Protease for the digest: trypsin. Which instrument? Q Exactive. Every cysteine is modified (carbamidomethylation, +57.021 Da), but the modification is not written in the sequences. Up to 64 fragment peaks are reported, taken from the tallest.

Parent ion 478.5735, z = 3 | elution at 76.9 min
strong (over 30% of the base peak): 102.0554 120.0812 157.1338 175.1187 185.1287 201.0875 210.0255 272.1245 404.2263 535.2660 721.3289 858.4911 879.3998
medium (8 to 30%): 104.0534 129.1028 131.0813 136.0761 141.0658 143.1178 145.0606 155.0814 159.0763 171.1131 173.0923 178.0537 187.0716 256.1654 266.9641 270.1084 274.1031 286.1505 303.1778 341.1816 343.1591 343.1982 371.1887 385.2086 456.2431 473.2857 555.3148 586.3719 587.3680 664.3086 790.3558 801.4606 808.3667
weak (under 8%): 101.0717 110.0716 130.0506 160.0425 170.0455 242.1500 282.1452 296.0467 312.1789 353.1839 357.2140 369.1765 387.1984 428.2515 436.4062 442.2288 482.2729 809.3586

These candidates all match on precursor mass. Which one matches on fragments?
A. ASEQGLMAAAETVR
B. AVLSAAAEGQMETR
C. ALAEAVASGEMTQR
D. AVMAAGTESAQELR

C, sequence ALAEAVASGEMTQR. Series b and y, matched ions: 2 for A, 4 for B, 13 for C and 2 for D.

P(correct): 99%
Labelled peaks: 101.0717 (immonium Q); 102.0554 (immonium E); 104.0534 (immonium M); 131.0813 (int. AS-CO); 141.0658 (int. AS-H2O); 143.1178 (int. AV-CO); 145.0606 (int. SG); 157.1338 (a2+); 159.0763 (int. AS); 171.1131 (int. AV); 173.0923 (int. AE-CO); 175.1187 (y1+); 185.1287 (b2+); 187.0716 (int. GE); 201.0875 (int. AE); 242.1500 (int. AVA); 256.1654 (b3+); 272.1245 (int. AEA); 274.1031 (int. SGE); 286.1505 (y2-NH3+); 303.1778 (y2+); 357.2140 (a4+); 385.2086 (b4+); 387.1984 (y3-NH3+); 404.2263 (y3+); 428.2515 (a5+); 456.2431 (b5+); 535.2660 (y4+); 555.3148 (b6+); 664.3086 (y5+); 721.3289 (y6+); 790.3558 (y7-H2O+); 808.3667 (y7+); 879.3998 (y8+)